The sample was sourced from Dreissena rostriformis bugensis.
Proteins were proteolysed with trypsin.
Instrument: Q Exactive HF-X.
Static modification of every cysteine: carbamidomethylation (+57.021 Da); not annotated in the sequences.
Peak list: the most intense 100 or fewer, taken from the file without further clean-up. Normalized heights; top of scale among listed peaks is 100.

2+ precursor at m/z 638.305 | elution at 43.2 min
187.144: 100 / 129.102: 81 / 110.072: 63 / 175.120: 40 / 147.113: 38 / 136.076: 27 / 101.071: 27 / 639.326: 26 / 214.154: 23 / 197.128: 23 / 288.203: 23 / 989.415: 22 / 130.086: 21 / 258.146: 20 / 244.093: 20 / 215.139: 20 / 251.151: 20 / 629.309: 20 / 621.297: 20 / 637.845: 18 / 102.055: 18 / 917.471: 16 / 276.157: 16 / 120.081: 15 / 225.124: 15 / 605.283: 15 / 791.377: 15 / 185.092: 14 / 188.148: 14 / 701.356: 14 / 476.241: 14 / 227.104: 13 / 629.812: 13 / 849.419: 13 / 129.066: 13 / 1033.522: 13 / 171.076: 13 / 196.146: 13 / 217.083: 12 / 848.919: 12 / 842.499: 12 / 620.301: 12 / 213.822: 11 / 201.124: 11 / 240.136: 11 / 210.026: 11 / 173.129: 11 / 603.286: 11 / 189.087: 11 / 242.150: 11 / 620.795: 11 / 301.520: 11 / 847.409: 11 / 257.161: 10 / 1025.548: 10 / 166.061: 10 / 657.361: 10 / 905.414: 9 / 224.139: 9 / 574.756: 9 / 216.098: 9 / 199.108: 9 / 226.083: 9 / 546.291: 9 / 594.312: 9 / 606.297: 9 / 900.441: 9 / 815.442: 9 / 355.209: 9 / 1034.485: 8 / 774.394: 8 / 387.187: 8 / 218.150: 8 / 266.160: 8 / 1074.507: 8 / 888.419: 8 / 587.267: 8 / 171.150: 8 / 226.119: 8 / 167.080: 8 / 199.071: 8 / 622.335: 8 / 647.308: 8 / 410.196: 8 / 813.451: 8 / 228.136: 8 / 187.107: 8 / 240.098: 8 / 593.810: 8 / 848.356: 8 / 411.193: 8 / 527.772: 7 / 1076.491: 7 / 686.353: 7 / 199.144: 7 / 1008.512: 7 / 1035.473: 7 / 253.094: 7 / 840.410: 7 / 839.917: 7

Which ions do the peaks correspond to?
101.071 a1+ | 102.055 immonium E | 129.102 y1-H2O+ | 130.086 y1-NH3+ | 147.113 y1+ | 214.154 a2+ | 224.139 b2-H2O+ | 225.124 b2-NH3+ | 242.150 b2+ | 258.146 y2-H2O+ | 276.157 y2+ | 387.187 y3-H2O+ | 476.241 y4+ | 587.267 y5-H2O+ | 605.283 y5+ | 629.309 p-H2O++ | 629.812 p-H2O++ 13C | 791.377 y7+ | 905.414 y8+

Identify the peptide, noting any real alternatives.
QLENSVEAEEK (prob. 99%)

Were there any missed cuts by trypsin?
Zero.

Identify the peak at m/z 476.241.
m/z 476.241 represents y4+, namely the last 4 residues (AEEK), charge 1+.

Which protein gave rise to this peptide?
Uncharacterized protein (DPMN_088340, A0A9D4QX75, Dreissena polymorpha), residues 761 to 771.